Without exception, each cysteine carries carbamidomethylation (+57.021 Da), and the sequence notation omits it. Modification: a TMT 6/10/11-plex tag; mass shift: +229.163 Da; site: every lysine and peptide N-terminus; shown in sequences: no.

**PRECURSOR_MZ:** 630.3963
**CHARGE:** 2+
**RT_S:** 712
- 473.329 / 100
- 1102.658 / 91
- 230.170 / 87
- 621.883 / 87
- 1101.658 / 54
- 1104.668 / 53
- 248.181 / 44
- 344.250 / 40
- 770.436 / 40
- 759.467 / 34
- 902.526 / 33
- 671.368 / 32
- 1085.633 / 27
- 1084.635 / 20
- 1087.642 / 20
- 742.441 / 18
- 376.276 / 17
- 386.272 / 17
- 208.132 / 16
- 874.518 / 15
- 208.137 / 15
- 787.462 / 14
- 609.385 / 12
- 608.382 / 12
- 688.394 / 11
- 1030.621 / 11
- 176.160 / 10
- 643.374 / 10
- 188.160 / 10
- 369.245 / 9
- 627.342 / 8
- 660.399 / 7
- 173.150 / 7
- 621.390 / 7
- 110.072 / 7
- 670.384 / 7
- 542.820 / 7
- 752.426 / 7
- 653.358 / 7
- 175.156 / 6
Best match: RGGSTVPK
Reliability: highly likely
Modifications: only the fixed ones
Elemental formula: C49[13C]8H100N14[15N]2O15
Theoretical neutral mass: 1258.7763 Da
Intensity explained: 46%
Bonds covered: 4 of 7
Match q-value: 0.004
Species: Homo sapiens
Neutral mass: 1258.778 Da
Order not shown by the fragments: G2-T5
Interpreted peaks: 376.28 is y1; 473.33 is y2; 874.52 is y7; 386.27 is b1; 688.39 is b5; 787.46 is b6; 670.38 is b5-H2O; 671.37 is b5-NH3; 770.44 is b6-NH3; 660.40 is a5; 759.47 is a6; 621.39 is p-H2O^2; 621.88 is p-NH3^2; 230.17 is whole tag

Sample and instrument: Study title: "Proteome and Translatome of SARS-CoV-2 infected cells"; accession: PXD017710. Sample source (organism): Homo sapiens. Sample conditions: run type: fraction series; material: cells; fraction: 6. Proteolytic enzyme: trypsin. Note that the data were acquired on Q Exactive HF with HCD fragmentation.